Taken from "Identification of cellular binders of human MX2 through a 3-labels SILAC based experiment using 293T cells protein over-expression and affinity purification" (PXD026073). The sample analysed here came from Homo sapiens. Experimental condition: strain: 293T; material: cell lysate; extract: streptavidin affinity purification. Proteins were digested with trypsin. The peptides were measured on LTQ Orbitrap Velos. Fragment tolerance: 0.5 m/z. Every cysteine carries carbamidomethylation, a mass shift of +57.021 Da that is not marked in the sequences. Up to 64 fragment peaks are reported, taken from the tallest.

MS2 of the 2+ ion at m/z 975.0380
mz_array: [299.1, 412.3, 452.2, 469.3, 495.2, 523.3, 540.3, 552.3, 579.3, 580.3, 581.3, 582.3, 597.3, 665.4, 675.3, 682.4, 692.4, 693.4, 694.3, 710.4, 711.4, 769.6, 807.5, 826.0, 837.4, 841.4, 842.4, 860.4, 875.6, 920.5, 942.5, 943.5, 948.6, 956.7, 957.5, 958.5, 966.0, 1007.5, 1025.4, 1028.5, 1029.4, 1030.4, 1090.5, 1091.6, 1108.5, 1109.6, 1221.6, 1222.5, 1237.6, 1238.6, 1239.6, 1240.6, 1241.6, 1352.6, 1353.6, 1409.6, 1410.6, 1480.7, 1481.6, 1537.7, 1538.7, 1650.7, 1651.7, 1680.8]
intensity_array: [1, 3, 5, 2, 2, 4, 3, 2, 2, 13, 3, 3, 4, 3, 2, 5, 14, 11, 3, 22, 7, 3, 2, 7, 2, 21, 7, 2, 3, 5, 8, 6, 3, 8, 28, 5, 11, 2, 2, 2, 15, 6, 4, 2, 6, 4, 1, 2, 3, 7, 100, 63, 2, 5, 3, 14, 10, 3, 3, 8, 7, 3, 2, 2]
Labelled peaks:
299.1	b3
452.2	b5-NH3
469.3	b5
682.4	a8
692.4	b8-H2O
710.4	b8
711.4	b8 M+1
807.5	b9
826.0	y15 2+
966.0	precursor-H2O 2+
1222.5	y10-NH3
1239.6	y10
1240.6	y10 M+1
1480.7	y13
1481.6	y13 M+1
1650.7	y15
1651.7	y15 M+1
Call: AINVALGAPVDRYFLMAK, fairly high, 90%
Formula: C90H145N23O23S
Calculated mass: 1948.0604 Da
Explained intensity: 49%
Cleavages seen: 4 of 17
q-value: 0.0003
Taxon: Homo sapiens
Neutral mass: 1948.061 Da